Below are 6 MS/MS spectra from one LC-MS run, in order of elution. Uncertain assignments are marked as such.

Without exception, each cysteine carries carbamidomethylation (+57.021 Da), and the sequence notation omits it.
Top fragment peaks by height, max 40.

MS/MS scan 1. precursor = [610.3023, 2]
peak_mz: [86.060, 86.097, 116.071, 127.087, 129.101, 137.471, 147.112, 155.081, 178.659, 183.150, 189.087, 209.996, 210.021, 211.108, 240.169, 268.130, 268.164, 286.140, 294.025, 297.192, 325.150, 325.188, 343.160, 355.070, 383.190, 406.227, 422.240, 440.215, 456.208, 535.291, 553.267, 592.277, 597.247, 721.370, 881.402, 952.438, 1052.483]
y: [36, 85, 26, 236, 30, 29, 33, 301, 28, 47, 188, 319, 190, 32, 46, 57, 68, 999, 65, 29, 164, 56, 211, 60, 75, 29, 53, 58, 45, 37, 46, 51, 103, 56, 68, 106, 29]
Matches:
#1 GPIACSIDATSK: fairly confident
Calculated monoisotopic mass: 1218.5914 Da | Error: -1.1 ppm | Matched intensity: 26% | From protein: cathepsin X (ctsZ, Q54R55) | Precursor neutral mass: 1218.590 Da | Stretches of unproven order: G1-P2, S6-D8, A9-S11
Peak identities:
  86.097 immonium L/I
  127.087 a2
  129.101 y1-H2O
  147.112 y1
  155.081 b2
  240.169 a3
  268.164 b3
  406.227 y4
  721.370 y7
  881.402 y8
  952.438 y9

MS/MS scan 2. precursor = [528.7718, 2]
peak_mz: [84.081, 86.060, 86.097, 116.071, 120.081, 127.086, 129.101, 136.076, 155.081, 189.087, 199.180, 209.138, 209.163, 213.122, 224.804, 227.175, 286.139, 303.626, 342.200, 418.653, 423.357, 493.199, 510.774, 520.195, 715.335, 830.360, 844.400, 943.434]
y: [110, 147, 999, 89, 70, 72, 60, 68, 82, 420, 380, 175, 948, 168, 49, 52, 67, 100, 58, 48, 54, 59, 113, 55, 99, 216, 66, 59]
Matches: no reliable match
Precursor neutral mass: 1055.529 Da

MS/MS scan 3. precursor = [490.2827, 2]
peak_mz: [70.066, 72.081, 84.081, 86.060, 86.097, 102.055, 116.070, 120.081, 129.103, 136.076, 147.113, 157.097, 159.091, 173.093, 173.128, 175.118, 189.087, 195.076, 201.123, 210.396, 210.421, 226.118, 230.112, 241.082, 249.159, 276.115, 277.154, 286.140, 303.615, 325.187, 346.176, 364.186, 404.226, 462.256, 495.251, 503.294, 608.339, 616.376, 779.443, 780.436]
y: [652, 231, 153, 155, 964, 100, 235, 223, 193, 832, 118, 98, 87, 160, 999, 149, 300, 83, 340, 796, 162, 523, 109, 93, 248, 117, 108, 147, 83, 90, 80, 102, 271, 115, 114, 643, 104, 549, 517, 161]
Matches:
#1 SLYLVTQR: fairly confident
Calculated monoisotopic mass: 978.5498 Da | Error: +1.0 ppm | Matched intensity: 55% | From protein: Uncharacterized protein (DDB_G0269834, Q55D04) | Precursor neutral mass: 978.551 Da | Stretches of unproven order: S1-L2, T6-Q7
Peak identities:
  72.081 immonium V
  86.097 immonium L/I
  136.076 immonium Y
  173.128 a2
  175.118 y1
  201.123 b2
  230.112 TQ internal
  249.159 LY-CO internal
  277.154 LY internal
  346.176 b3-H2O
  364.186 b3
  404.226 y3
  503.294 y4
  616.376 y5
  779.443 y6

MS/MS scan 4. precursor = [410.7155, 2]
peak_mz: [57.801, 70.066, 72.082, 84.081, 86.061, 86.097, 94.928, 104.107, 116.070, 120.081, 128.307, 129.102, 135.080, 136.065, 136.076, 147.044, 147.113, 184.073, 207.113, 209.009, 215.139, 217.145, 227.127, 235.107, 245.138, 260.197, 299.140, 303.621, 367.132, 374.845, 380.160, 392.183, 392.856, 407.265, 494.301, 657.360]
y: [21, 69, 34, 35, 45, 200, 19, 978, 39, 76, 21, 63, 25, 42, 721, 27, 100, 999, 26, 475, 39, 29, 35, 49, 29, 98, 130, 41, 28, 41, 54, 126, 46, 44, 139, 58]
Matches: no reliable match
Precursor neutral mass: 819.416 Da

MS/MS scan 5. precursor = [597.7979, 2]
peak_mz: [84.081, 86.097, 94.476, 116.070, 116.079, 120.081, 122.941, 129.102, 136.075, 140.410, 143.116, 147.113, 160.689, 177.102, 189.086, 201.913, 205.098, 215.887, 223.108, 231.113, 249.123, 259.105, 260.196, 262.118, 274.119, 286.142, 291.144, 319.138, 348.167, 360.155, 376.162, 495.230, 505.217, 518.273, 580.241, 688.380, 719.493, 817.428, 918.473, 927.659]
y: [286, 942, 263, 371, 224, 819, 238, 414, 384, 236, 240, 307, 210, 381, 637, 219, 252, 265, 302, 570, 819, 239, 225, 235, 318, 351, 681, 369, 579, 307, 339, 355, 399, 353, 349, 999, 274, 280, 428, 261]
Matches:
#1 EFTEGLEEIK: confident
Calculated monoisotopic mass: 1193.5816 Da | Error: -0.3 ppm | Matched intensity: 41% | From protein: Putative aldehyde dehydrogenase family 7 member A1 homolog (DDB_G0276821, P83401) | Precursor neutral mass: 1193.581 Da | Stretches of unproven order: E1-F2, G5-L6
Peak identities:
  84.081 immonium K-NH3
  86.097 immonium L/I
  120.081 immonium F
  129.102 y1-H2O
  147.113 y1
  249.123 a2
  259.105 b2-H2O
  260.196 y2
  360.155 b3-H2O
  518.273 y4
  688.380 y6
  817.428 y7
  918.473 y8

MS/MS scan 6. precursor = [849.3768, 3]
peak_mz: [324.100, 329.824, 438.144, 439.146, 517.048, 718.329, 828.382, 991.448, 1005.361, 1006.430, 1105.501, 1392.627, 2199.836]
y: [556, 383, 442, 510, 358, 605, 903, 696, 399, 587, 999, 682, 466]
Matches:
#1 YCNVDGGTSSISSINYSQTSFMK: fairly confident
Calculated monoisotopic mass: 2545.1101 Da | Error: -0.6 ppm | Matched intensity: 56% | From protein: Mitochondrial cardiolipin hydrolase (DDB_G0270070, Q55CF8) | Precursor neutral mass: 2545.109 Da | Stretches of unproven order: Y1-C2, V4-I11, S12-I14, S17-K23
Peak identities:
  324.100 b2
  438.144 b3
  828.382 y7
  991.448 y8
  1105.501 y9
  1392.627 y12

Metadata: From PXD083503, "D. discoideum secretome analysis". Material from Dictyostelium discoideum was analysed. The study asks which proteins starved Dictyostelium discoideum amoebae secrete, to list candidate bacteriolytic effectors acting against Pseudomonas aeruginosa. Secreted proteins from a cell-free supernatant of starved cells were identified by LC-MS/MS in a single run. Cells starved 6 h at 50 million cells/mL in phosphate buffer-sorbitol with CaCl2; supernatant cleared by successive centrifugations and 0.22 µm filtration; proteins identified by ESI-LC-MS/MS on a Q Exactive. Sample details: material: culture supernatant (secretome); treatment: starvation; time: 6 h; medium: phosphate buffer-sorbitol with 100 µM CaCl2. The enzyme used for digestion was trypsin. Instrument used: Q Exactive.